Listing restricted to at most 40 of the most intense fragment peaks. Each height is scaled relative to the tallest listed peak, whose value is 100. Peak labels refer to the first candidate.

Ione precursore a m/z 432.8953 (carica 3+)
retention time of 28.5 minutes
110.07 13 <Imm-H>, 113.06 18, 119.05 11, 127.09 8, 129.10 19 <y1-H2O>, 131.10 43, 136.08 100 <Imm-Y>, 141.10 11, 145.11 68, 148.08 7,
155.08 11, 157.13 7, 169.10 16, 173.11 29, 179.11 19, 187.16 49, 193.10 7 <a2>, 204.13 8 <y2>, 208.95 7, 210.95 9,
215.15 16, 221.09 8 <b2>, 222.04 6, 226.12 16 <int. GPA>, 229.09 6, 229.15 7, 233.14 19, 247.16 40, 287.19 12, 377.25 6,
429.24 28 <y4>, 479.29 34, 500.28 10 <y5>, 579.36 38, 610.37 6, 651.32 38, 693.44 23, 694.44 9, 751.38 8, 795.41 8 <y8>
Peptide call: YGPALASHAPQGK
Conf.: very likely, 90%
PTMs: none
Calculated mass: 1295.6622 Da
Source protein: Phosphoribosylformylglycinamidine synthase (purL, Q8XA46)
Protein positions: 61-73
Protein's organism: Escherichia coli

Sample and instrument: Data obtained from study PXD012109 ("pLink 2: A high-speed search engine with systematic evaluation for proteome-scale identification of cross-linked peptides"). The origin of the sample is Escherichia coli. E. coli BL21 grown in unlabeled or 15N M9, cells mixed 1:1; periplasmic proteins released by osmotic shock with NEM, TCA precipitated, trypsin digested, fractionated; nano LC-MS/MS on Q Exactive HF. Sample details: material: periplasmic proteins; medium: M9 medium; mixed: unlabeled and 15N-labeled cells; fraction: 7. Protease used: trypsin. The spectra were recorded with HCD fragmentation.